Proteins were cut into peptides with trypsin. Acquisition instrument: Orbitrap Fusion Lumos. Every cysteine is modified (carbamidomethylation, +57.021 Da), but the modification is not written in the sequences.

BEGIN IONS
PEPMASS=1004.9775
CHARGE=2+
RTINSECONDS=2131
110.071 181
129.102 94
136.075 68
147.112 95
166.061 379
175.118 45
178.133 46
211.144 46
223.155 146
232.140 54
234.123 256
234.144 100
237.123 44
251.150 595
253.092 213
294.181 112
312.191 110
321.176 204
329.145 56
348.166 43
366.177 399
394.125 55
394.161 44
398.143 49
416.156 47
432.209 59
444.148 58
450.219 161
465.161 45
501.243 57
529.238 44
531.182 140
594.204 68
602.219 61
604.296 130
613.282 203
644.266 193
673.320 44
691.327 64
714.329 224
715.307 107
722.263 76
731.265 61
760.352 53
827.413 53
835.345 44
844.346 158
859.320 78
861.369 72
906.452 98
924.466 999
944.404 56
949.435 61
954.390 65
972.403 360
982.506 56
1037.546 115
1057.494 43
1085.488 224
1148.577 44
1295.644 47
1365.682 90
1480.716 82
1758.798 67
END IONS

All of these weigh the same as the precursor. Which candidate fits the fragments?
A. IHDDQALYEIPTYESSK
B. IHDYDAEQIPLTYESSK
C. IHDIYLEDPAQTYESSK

(B)

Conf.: very high
Peaks accounted for:
110.071  immonium H
129.102  y1-H2O
136.075  immonium Y
147.112  y1
211.144  internal IP
223.155  a2
234.144  y2
251.150  b2
253.092  internal HD
294.181  internal PLT-H2O
312.191  internal PLT
321.176  y3
329.145  internal AEQ
348.166  b3-H2O
366.177  b3
394.125  internal DYD
394.161  internal TYE
416.156  internal HDY
432.209  y4-H2O
450.219  y4
465.161  internal DYDA
501.243  a4
529.238  b4
531.182  internal HDYD
604.296  internal PLTYE
613.282  y5
644.266  b5
691.327  internal PLTYES
714.329  y6
715.307  b6
827.413  y7
844.346  b7
906.452  y8-H2O
924.466  y8
944.404  a8
954.390  b8-H2O
972.403  b8
1037.546  y9
1057.494  a9
1085.488  b9
1148.577  y10-NH3
1365.682  y12
1480.716  y13
1758.798  y15